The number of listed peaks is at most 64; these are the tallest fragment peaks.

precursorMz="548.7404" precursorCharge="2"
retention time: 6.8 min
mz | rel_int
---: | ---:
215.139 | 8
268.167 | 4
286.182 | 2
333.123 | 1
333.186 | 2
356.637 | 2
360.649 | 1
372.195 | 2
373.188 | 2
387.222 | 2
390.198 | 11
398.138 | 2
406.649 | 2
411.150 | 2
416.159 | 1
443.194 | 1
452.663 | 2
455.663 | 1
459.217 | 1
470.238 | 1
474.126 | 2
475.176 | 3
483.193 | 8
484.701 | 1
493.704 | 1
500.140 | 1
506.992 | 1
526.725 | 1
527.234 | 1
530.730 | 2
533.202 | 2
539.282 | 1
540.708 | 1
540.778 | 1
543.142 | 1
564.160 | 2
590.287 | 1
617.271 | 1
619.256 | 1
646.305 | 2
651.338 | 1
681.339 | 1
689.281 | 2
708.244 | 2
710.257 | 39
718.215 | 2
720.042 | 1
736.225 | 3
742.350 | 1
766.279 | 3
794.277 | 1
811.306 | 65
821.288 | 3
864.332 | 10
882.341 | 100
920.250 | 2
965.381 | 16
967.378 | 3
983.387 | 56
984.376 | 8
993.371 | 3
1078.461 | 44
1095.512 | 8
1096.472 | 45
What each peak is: y4 at 390.198 | y6 at 710.257 | y7 at 811.306 | y8 at 882.341 | y9 at 983.387 | b2 at 215.139 | b4 at 387.222 | y5-NH3 at 533.202 | y7-NH3 at 794.277 | y8-H2O at 864.332 | y9-H2O at 965.381 | y9-H2O++ at 483.193 | b3-H2O at 268.167 | precursor at 1096.472 | int. ATC[Carbamidomethyl] at 333.123
Top hit: LTATC[Carbamidomethyl]C[Carbamidomethyl]GGEK, 99%
PTMs: carbamidomethylation on C5 and carbamidomethylation on C6
Precursor error: -2.4 ppm
Bonds covered: 5 of 9
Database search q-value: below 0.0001
Residues whose order the peaks leave open: G7-K10

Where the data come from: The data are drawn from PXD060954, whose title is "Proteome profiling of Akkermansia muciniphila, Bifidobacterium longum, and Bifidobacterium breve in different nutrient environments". Organism(s): Akkermansia muciniphila ATCC BAA-835. The sample: strain: ATCC BAA-835; treatment: monoculture; medium: BHI base medium; material: cell pellet; time: 24 h. Digestion: trypsin. The instrument used was timsTOF Pro.